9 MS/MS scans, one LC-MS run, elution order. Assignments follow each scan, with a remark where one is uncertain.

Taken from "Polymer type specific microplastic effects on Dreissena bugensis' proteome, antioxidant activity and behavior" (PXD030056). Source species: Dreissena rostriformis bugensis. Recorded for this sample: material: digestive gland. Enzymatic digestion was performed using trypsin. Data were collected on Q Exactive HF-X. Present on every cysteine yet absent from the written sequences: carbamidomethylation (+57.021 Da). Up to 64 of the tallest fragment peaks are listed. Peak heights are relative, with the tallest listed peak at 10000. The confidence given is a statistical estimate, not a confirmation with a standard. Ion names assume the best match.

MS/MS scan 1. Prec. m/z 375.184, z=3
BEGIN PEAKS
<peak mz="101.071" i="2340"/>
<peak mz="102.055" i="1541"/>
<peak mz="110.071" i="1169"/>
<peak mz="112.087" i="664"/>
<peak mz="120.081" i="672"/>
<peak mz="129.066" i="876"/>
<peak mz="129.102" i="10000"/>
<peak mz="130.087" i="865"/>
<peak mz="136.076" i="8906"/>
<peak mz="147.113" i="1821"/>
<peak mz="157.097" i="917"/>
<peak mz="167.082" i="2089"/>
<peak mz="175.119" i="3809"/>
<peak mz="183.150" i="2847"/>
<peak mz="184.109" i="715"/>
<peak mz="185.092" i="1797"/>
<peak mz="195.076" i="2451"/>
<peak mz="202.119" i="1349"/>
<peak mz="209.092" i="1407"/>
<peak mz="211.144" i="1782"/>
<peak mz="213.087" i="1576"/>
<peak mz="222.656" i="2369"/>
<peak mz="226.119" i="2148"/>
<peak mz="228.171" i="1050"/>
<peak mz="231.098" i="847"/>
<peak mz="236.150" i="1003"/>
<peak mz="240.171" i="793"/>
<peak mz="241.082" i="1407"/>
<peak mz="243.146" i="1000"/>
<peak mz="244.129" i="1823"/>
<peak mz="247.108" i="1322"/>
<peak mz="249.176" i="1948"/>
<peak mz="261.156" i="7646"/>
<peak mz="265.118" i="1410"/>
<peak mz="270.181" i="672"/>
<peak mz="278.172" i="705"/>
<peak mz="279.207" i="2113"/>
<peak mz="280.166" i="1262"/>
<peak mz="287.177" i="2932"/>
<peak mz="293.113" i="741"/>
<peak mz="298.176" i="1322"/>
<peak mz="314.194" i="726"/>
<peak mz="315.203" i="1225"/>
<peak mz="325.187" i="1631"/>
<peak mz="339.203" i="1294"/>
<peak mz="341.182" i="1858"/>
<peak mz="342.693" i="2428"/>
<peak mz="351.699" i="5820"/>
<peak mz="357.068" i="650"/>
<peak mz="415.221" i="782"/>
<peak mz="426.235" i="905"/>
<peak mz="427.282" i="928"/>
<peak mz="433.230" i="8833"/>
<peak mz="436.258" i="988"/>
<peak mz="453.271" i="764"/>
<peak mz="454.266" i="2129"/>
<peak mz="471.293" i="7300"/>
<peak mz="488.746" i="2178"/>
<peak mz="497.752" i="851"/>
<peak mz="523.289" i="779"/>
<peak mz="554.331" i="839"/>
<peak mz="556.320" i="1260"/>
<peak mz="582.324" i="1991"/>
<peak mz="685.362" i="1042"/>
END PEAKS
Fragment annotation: y1+ +R (175.119); y3++ +LR (222.656); y4++ +E (287.177); y5++ +E (351.699); y6++ +Y (433.230); y7++ +E (497.752); y2-NH3+ (314.194); y3-NH3+ (427.282); y4-NH3+ (556.320); y4-H2O++ (278.172); y5-NH3+ (685.362); y5-H2O++ (342.693); y7-H2O++ (488.746); b2-H2O+ (241.082); a1+ (102.055); a2+ (231.098); Imm-R-NH3 (112.087); Imm-Y (136.076)
Likeliest peptide: EEYEELRR
Confidence: 0.99
PTMs: none
Backbone bonds with an ion: 6 of 7
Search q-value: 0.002
Source protein: Paramyosin (DPMN_112278, A0A9D4QQI0)
Residues: 306-313

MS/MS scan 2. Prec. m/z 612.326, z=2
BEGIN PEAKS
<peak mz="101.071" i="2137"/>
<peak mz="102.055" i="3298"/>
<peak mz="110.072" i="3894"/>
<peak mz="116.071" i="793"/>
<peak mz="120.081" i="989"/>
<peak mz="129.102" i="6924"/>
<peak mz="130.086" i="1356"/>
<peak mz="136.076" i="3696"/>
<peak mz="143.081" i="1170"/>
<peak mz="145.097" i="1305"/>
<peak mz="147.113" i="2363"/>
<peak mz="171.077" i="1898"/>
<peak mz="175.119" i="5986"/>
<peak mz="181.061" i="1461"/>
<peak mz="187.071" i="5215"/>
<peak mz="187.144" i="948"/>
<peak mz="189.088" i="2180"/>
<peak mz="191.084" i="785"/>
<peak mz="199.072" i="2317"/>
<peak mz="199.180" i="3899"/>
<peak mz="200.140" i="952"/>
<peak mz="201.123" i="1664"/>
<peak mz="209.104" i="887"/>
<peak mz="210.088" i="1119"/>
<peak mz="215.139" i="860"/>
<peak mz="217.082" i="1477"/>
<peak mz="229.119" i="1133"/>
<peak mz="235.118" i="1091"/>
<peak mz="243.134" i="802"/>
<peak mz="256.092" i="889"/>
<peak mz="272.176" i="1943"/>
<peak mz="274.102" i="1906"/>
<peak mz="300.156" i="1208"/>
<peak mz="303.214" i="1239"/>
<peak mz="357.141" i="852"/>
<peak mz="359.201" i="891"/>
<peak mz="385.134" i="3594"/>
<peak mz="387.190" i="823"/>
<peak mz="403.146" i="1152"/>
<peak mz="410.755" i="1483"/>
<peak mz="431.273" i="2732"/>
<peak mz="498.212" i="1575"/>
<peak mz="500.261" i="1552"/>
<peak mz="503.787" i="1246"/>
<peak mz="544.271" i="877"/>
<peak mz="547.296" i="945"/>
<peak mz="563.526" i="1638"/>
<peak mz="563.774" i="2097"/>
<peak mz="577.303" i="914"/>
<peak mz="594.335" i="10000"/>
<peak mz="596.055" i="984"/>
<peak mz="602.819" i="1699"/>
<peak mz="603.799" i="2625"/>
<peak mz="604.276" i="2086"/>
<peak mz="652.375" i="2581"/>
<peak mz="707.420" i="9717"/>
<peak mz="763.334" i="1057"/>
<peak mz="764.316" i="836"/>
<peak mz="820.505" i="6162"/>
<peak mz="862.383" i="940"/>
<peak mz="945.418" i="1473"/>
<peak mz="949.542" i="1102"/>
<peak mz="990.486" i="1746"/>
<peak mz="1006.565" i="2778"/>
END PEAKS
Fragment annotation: y1+ +R (175.119); y2+ +K (303.214); y3+ +Q (431.273); y4+ +Y (594.335); y5+ +L (707.420); y6+ +L (820.505); y6++ (410.755); y7+ +E (949.542); y8+ +G (1006.565); y8++ (503.787); b2+ +ES (217.082); b3+ +G (274.102); b4+ +E (403.146); y4-NH3+ (577.303); b2-H2O+ (199.072); b3-H2O+ (256.092); b4-H2O+ (385.134); a1+ (102.055); a2+ (189.088); prec-H2O++ (602.819); int. GE (187.071); int. EL-CO (215.139); int. EL (243.134); int. GEL (300.156); int. SGEL (387.190); Imm-Q (101.071); Imm-Y (136.076)
Likeliest peptide: ESGELLYQKR with an M+1 precursor
Confidence: 0.99
PTMs: none
Backbone bonds with an ion: 8 of 9
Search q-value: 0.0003
Source protein: Cilia- and flagella-associated protein 161 (DPMN_116459, A0A9D4QTY8)
Residues: 34-43

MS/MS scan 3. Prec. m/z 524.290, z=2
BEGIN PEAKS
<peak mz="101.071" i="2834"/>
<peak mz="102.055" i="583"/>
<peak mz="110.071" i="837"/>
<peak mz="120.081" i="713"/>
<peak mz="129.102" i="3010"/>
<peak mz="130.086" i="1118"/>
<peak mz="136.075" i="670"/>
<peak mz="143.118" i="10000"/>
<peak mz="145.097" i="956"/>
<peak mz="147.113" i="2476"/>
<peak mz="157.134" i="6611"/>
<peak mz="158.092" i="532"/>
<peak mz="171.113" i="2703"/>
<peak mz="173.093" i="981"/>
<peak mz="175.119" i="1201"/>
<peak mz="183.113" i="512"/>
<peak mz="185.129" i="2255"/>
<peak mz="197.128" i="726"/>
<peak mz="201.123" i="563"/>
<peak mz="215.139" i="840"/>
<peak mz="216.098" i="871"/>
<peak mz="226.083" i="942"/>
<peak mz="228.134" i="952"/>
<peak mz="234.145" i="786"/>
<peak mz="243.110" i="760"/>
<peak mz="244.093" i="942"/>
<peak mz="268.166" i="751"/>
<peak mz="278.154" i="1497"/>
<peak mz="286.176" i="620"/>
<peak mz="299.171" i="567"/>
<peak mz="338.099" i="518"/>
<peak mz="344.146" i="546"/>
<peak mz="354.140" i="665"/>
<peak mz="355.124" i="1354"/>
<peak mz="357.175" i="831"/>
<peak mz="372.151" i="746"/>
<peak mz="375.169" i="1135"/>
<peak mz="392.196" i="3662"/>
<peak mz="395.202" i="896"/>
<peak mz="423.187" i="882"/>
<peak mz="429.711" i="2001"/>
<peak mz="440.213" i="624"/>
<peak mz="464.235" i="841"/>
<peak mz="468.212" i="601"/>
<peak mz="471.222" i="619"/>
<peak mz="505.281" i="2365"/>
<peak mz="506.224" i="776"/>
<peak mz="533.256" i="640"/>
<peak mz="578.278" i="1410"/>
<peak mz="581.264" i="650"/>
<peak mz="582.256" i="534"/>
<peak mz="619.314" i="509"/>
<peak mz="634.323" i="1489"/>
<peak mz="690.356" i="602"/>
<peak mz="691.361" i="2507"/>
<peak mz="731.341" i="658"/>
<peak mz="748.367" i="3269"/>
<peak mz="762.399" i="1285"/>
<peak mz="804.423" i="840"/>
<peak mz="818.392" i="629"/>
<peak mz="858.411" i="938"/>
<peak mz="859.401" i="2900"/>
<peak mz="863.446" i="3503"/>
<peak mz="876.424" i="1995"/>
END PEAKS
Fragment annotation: y1+ +K (147.113); y2+ +S (234.145); y4+ +TE (464.235); y5+ +N (578.278); y6+ +L (691.361); y7+ +A (762.399); y8+ +T (863.446); b2+ +AI (185.129); b3+ +T (286.176); y1-H2O+ (129.102); y1-NH3+ (130.086); b3-H2O+ (268.166); a2+ (157.134); int. ALN (299.171); Imm-E (102.055)
Likeliest peptide: AITALNTESK
Confidence: 0.99
PTMs: none
Backbone bonds with an ion: 7 of 9
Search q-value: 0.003

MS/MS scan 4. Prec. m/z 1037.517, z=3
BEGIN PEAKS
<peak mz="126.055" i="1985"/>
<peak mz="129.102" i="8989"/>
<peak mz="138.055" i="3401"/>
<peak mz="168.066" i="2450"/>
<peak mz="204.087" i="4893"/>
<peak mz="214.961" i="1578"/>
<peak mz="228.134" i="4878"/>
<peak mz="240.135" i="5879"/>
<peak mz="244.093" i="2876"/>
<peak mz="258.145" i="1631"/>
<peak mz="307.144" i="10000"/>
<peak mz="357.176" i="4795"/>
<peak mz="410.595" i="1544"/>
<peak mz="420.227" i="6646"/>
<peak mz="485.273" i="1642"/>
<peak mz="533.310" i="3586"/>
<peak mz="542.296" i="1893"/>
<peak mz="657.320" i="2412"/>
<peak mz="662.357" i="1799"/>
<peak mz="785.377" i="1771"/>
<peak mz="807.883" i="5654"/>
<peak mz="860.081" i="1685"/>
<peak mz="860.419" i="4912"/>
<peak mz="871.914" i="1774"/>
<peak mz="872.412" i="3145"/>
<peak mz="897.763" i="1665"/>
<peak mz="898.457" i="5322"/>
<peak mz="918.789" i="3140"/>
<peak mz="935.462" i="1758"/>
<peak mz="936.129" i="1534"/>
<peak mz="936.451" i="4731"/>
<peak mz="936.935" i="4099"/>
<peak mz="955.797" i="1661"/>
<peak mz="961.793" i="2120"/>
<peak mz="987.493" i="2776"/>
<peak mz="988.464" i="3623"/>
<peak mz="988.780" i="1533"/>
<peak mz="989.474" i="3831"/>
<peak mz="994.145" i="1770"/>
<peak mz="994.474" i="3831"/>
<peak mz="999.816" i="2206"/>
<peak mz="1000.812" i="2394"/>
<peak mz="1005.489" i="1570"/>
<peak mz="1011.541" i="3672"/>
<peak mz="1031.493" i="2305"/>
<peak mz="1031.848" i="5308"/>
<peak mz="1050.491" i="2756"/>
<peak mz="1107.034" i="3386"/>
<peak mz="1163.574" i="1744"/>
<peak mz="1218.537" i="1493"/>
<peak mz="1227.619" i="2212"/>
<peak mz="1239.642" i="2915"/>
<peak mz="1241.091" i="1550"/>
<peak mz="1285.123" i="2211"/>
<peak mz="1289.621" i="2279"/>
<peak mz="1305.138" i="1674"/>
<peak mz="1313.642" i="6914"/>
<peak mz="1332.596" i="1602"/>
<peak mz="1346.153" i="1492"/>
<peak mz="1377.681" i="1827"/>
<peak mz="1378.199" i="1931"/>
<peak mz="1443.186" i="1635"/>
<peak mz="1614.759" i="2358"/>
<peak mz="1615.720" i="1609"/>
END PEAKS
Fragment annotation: no ion series assigned
Likeliest peptide: unassigned

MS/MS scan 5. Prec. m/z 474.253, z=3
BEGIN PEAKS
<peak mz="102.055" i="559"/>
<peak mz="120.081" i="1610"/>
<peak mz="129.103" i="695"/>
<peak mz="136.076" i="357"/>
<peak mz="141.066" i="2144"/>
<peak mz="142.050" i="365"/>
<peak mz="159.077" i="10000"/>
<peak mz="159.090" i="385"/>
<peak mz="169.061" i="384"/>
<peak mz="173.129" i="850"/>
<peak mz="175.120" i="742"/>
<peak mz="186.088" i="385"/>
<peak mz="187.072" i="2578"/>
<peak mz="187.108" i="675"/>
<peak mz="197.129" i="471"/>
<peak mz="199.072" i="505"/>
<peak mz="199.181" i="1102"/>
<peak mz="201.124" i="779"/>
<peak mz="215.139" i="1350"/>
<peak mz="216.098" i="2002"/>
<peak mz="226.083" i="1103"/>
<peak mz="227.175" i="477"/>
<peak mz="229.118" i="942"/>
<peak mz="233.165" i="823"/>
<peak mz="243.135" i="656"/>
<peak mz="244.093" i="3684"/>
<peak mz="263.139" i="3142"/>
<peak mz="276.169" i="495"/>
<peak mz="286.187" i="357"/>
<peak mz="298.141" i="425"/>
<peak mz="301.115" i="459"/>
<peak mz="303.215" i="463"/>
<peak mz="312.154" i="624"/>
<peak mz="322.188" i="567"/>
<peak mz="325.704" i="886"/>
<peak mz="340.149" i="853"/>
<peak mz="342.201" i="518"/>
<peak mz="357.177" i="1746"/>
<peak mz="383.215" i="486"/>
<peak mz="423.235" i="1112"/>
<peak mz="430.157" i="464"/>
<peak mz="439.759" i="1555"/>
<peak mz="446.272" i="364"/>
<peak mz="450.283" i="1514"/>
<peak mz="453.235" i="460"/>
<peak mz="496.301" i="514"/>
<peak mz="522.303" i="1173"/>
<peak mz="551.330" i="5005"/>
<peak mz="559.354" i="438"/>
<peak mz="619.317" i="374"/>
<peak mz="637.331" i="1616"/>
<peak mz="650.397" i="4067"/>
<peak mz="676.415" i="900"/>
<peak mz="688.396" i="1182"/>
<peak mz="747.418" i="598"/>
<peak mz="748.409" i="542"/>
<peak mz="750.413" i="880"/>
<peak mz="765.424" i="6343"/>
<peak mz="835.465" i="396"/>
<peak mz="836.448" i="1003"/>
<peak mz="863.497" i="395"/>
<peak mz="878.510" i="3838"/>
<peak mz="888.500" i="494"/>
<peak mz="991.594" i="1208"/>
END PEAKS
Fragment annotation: y2+ +RK (303.215); y3+ +F (450.283); y4+ +T (551.330); y4++ (276.169); y5+ +V (650.397); y5++ (325.704); y6+ +D (765.424); y6++ (383.215); y7+ +L (878.510); y7++ (439.759); y8+ +L (991.594); y8++ (496.301); b2+ +DA (187.072); b3+ +N (301.115); b4+ +E (430.157); y1-H2O+ (129.103); y2-NH3+ (286.187); y6-H2O+ (747.418); b2-H2O+ (169.061); a2+ (159.077); int. VT-CO (173.129); int. AN (186.088); int. LL-CO (199.181); int. VT (201.124); int. EL-CO (215.139); int. NE-CO (216.098); int. NE-H2O (226.083); int. LL (227.175); int. LD (229.118); int. EL (243.135); int. NE (244.093); int. LLD (342.201); int. NEL (357.177); Imm-E (102.055); Imm-F (120.081)
Likeliest peptide: DANELLDVTFRK
Confidence: 0.99
PTMs: none
Backbone bonds with an ion: 9 of 11
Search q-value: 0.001

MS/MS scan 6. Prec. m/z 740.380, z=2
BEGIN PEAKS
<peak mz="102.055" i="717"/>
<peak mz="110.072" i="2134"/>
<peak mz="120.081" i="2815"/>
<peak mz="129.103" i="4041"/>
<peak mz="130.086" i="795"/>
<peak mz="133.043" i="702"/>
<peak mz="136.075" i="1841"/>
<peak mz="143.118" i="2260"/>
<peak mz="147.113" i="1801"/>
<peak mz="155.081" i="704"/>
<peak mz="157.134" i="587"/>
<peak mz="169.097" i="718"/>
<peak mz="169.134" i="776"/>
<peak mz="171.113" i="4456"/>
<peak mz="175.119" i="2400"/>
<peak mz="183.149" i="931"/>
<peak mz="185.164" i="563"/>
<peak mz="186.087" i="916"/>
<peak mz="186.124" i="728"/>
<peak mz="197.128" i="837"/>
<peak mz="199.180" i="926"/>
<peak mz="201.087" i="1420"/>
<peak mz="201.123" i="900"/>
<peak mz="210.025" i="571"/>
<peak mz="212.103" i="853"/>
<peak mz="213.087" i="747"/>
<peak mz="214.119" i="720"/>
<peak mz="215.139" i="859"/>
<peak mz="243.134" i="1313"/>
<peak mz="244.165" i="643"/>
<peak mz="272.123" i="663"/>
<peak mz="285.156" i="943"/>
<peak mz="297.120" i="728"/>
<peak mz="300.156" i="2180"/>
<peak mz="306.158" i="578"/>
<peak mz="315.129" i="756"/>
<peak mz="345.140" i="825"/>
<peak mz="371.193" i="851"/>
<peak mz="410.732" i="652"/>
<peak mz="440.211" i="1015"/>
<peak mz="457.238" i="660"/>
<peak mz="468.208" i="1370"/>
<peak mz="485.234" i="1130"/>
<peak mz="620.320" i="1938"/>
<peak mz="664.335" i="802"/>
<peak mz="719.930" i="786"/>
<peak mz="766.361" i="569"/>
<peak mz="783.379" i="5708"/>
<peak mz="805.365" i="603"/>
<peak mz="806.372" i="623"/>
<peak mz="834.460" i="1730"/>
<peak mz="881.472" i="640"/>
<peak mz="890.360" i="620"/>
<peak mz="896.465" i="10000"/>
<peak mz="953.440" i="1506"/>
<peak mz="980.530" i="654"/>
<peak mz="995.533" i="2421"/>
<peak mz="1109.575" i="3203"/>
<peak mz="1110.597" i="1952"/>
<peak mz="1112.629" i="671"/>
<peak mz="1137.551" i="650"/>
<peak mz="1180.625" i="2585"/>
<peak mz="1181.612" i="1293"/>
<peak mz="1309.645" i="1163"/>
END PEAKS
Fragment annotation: y1+ +K (147.113); y6+ (783.379); y7+ +L (896.465); y8+ +V (995.533); y9+ +N (1109.575); y10+ +A (1180.625); y11+ +E (1309.645); b2+ +VA (171.113); b3+ +E (300.156); b4+ +A (371.193); b5+ +N (485.234); y1-H2O+ (129.103); y1-NH3+ (130.086); y7-NH3++ (440.211); b5-NH3+ (468.208); a2+ (143.118); int. AN (186.087); int. NV-CO (186.124); int. AE (201.087); int. NV (214.119); int. AEA (272.123); int. ANV (285.156); int. EAN-H2O (297.120); int. EAN (315.129); Imm-E (102.055); Imm-Y (136.075)
Likeliest peptide: VAEANVLYNT[+27.9949]VMK
Confidence: 0.85
Runners-up: none of these, probability 0.15
PTMs: formylation on T10
Backbone bonds with an ion: 7 of 12
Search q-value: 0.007
Source protein: Signal recognition particle subunit SRP72 (DPMN_163156, A0A9D4IUX8)
Residues: 240-252

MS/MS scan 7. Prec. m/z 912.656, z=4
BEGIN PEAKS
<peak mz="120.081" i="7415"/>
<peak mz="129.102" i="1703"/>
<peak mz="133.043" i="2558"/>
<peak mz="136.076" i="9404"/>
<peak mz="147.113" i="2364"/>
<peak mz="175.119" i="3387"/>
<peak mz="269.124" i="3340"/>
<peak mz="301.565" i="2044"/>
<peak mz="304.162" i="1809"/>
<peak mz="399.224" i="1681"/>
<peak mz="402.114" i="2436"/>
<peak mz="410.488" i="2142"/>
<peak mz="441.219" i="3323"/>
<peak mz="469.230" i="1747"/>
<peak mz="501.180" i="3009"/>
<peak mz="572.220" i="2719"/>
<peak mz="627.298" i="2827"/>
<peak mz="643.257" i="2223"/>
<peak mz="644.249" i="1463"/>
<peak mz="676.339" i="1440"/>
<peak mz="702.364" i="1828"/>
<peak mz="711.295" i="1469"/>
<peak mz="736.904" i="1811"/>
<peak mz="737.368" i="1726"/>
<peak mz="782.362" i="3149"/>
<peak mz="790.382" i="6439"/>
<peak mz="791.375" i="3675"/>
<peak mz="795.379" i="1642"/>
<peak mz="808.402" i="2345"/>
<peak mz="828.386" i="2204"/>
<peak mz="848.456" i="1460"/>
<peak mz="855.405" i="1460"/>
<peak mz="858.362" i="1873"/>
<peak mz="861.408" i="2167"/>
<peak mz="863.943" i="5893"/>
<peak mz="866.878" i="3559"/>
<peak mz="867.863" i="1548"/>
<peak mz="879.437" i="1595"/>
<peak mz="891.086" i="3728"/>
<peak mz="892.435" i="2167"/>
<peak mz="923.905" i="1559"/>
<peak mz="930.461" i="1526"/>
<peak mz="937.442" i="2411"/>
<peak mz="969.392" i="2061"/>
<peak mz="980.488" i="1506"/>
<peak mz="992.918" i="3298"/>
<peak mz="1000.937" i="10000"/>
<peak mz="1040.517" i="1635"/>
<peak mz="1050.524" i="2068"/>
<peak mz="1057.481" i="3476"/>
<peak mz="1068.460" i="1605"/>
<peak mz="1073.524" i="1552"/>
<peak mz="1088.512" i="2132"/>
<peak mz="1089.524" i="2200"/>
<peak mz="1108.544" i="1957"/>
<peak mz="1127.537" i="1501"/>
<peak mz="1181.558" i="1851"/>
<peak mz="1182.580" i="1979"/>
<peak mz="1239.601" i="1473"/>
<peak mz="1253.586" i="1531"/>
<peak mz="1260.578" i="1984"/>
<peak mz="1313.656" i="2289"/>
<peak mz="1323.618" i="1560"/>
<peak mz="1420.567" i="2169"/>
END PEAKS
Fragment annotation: y1+ +R (175.119); y2+ +E (304.162); y3+ +H (441.219); y4+ +W (627.298); y6+ +AY (861.408); y8+ +NL (1088.512); y10+ +GD (1260.578); y14++ (866.878); y15++ +N (923.905); y17++ +PG (1000.937); y18++ +I (1057.481); b6+ (676.339); b7+ +N (790.382); b8+ +F (937.442); b8++ (469.230); b11+ +CCY (1420.567); y14-NH3++ (858.362); int. PGN (269.124); Imm-F (120.081); Imm-C(cam) (133.043); Imm-Y (136.076); y8+ isotope (1089.524)
Likeliest peptide: HPNDVLNFCCYIIPGNPNCTGDNLAYWHER with an M+1 precursor
Confidence: 0.99
PTMs: only the fixed ones
Backbone bonds with an ion: 15 of 29
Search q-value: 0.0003
Source protein: FAD-binding domain-containing protein (DPMN_015641, A0A9D4NE13)
Residues: 263-292

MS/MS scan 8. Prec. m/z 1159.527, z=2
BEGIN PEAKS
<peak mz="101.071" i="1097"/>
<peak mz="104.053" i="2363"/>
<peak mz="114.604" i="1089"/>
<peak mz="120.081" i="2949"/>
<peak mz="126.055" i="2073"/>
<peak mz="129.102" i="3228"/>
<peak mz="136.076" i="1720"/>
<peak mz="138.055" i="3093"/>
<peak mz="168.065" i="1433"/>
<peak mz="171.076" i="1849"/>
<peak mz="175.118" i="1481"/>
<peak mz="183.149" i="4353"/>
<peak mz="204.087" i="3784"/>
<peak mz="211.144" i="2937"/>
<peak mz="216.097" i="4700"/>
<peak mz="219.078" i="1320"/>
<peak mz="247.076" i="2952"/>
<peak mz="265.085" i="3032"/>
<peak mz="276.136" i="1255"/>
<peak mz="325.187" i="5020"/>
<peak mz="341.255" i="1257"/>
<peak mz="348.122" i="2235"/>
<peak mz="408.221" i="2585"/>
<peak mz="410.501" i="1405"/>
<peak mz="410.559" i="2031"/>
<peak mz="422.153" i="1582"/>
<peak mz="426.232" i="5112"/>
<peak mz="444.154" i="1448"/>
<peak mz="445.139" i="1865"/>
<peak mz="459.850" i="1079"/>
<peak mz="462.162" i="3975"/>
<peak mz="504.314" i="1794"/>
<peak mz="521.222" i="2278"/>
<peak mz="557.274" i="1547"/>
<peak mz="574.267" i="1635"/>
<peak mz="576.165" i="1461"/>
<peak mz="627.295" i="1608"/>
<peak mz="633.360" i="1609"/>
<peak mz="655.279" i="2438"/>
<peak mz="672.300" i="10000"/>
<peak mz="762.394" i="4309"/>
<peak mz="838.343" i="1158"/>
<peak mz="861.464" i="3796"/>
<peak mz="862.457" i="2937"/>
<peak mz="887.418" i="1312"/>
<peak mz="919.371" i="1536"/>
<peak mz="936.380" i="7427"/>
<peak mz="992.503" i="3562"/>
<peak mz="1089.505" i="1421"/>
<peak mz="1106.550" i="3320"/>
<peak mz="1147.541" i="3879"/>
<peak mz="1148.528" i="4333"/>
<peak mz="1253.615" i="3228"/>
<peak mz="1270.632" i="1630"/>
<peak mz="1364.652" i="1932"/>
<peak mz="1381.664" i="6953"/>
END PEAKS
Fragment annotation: y2+ +MD (265.085); y8+ (936.380); b3+ +KLV (341.255); b4+ +Y (504.314); b5+ +E (633.360); b6+ +E (762.394); b7+ +V (861.464); b8+ +M (992.503); b9+ +N (1106.550); b10+ +F (1253.615); b11+ +Q (1381.664); y2-H2O+ (247.076); y8-NH3+ (919.371); b9-NH3+ (1089.505); b11-NH3+ (1364.652); int. PIN (325.187); int. TMD (348.122); int. YEE (422.153); int. PINT (426.232); int. NTMD (462.162); int. VYEE (521.222); int. PINTM (557.274); int. PINTMD (672.300); Imm-Q (101.071); Imm-M (104.053); Imm-F (120.081); Imm-Y (136.076)
Likeliest peptide: KLVYEEVMNFQPINTMDMD with an M+1 precursor
Confidence: 0.98
PTMs: none
Backbone bonds with an ion: 10 of 18
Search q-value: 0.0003
Source protein: mitogen-activated protein kinase (DPMN_121596, A0A9D4GQT5)
Residues: 342-360

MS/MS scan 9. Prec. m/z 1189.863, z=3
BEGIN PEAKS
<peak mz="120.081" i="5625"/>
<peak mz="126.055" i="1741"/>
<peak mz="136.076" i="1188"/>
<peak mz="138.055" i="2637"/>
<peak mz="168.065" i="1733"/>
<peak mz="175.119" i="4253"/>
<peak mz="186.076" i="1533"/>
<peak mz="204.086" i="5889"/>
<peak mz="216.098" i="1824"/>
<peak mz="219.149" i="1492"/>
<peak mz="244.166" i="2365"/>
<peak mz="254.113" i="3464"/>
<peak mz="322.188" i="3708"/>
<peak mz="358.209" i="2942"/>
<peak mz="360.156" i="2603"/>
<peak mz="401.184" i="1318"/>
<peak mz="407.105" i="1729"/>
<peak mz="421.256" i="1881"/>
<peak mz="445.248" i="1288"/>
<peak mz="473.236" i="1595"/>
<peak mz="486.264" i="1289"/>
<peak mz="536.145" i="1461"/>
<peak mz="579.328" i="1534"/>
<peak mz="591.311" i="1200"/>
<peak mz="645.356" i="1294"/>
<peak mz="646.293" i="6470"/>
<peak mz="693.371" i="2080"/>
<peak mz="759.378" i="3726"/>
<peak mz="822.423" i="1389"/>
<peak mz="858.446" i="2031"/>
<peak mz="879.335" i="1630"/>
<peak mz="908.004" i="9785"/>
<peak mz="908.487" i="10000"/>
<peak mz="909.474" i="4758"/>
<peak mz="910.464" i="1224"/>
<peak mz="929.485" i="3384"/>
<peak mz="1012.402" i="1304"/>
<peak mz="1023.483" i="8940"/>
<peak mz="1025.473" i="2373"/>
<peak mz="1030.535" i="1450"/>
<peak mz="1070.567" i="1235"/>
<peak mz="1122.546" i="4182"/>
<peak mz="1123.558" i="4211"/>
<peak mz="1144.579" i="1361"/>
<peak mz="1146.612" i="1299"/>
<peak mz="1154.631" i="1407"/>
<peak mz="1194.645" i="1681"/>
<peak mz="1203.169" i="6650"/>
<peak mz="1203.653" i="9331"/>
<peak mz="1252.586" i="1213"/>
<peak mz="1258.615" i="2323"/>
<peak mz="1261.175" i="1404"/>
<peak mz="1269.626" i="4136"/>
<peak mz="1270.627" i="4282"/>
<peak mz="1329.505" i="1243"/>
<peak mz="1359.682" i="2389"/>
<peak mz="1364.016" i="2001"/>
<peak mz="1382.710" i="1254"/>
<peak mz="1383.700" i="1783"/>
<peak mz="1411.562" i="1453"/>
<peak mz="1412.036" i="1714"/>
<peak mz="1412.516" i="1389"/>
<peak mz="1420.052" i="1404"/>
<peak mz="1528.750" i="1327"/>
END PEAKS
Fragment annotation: y2+ +PK (244.166); y3+ +N (358.209); y4+ +Q (486.264); y5+ +C (646.293); y6+ +I (759.378); y7+ +V (858.446); y8+ +A (929.485); y9+ +T (1030.535); y10+ +N (1144.579); y11+ +N (1258.615); y12+ +T (1359.682); b8+ (1012.402); int. VEM (360.156); int. MCD (407.105); int. PFVE (473.236); int. EMCD (536.145); Imm-F (120.081); Imm-Y (136.076)
Likeliest peptide: LYDFMNNNPFVEMCDVAFTNNTAVICQNPK with an M+1 precursor
Confidence: 0.70
Runners-up: LYDFMNN[+0.9840]NPFVEMCDVAFTNNTAVICQNPK, probability 0.05; LYDFMN[+0.9840]NNPFVEMCDVAFTNNTAVICQNPK, probability 0.05; none of these, probability 0.20
The extra dalton could be deamidation or an isotope peak.
Source protein: Acetyl-CoA hydrolase (DPMN_118907, A0A9D4GI90)
Residues: 312-341